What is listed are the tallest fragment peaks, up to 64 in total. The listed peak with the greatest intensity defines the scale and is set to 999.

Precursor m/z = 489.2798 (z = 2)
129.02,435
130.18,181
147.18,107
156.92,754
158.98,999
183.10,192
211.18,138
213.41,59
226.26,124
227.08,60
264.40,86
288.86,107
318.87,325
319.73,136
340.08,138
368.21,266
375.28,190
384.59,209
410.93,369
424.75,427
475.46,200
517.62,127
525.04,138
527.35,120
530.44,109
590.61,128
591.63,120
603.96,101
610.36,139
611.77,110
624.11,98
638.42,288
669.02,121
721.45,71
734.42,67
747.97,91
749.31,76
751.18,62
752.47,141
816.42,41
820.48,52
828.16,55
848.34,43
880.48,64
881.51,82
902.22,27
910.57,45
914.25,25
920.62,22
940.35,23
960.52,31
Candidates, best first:
- EPLVQVHR | possible
Identified fragments: y1-H2O at 156.92, y7²⁺ at 424.75, y3 at 410.93, y5 at 638.42, b3 at 340.08, y6-NH3 at 734.42, y6 at 751.18, y7 at 848.34

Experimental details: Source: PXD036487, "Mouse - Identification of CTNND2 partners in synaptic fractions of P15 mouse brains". Sample: Mus musculus. Cleaved with trypsin. Instrument: Orbitrap Fusion (fragmentation by HCD). MS2 resolution: low (0.5 m/z tolerance).